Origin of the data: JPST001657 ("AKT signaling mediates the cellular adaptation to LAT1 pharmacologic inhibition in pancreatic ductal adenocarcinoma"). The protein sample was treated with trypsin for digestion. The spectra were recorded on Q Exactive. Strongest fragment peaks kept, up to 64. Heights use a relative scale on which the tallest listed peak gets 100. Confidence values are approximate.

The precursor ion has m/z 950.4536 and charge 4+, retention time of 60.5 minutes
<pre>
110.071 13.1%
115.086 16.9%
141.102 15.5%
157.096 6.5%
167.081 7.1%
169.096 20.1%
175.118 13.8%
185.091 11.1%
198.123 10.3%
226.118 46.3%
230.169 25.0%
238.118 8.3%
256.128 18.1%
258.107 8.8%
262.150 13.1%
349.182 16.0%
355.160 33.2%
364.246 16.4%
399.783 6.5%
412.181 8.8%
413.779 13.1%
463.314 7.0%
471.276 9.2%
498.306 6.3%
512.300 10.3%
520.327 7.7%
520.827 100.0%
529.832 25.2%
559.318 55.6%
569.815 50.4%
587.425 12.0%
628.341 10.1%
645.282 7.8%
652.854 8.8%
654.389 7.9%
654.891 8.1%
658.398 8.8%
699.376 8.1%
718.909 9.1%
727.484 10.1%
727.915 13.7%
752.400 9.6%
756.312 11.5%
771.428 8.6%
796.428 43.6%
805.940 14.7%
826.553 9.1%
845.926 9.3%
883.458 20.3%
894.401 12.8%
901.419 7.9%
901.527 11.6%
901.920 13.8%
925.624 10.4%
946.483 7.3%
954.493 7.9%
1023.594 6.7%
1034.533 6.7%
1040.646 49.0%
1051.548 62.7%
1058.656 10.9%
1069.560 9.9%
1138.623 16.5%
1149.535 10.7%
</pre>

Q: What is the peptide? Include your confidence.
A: (tmt)-K(tmt)AS(ph)VVDPSTESSPAPQEGSEQPASPAS(ph)PLSSR
Match probability: 0.99

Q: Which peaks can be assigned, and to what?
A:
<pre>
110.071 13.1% ?
115.086 16.9% ?
141.102 15.5% internal-PA-CO
157.096 6.5% internal-PS-CO
167.081 7.1% internal-PS-H2O
169.096 20.1% internal-PA
175.118 13.8% y1
185.091 11.1% internal-PS
198.123 10.3% internal-PQ-CO
226.118 46.3% internal-PQ
230.169 25.0% tag ion
238.118 8.3% internal-SPA-H2O
256.128 18.1% internal-SPA
258.107 8.8% internal-QE
262.150 13.1% y2
349.182 16.0% y3
355.160 33.2% internal-PQE
364.246 16.4% b3-H3PO4^2
399.783 6.5% ?
412.181 8.8% internal-PQEG
413.779 13.1% b4-H3PO4^2
463.314 7.0% b5-H3PO4^2
471.276 9.2% ?
498.306 6.3% ?
512.300 10.3% b5^2
520.327 7.7% ?
520.827 100.0% b6-H3PO4^2
529.832 25.2% ?
559.318 55.6% y5
569.815 50.4% b6^2
587.425 12.0% b1
628.341 10.1% y6-H3PO4
645.282 7.8% ?
652.854 8.8% b8-H2O^2
654.389 7.9% ?
654.891 8.1% ?
658.398 8.8% ?
699.376 8.1% y7-H3PO4
718.909 9.1% ?
727.484 10.1% b3-H3PO4
727.915 13.7% b10-H3PO4^2
752.400 9.6% ?
756.312 11.5% ?
771.428 8.6% b11-H3PO4^2
796.428 43.6% y8-H3PO4
805.940 14.7% ?
826.553 9.1% b4-H3PO4
845.926 9.3% ?
883.458 20.3% y9-H3PO4
894.401 12.8% y8
901.419 7.9% ?
901.527 11.6% ?
901.920 13.8% ?
925.624 10.4% b5-H3PO4
946.483 7.3% ?
954.493 7.9% y10-H3PO4
1023.594 6.7% b5
1034.533 6.7% ?
1040.646 49.0% b6-H3PO4
1051.548 62.7% y11-H3PO4
1058.656 10.9% ?
1069.560 9.9% ?
1138.623 16.5% b6
1149.535 10.7% y11
</pre>

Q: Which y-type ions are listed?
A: y1, y2, y3, y5, y8 and y11.

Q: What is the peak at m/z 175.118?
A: The peak at m/z 175.118 is assigned to y1, which represents the last residue (R), charge 1+.

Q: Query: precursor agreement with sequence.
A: Theoretical m/z 950.4524; mass error +1.3 ppm.

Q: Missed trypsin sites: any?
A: It contains 1, located after K1.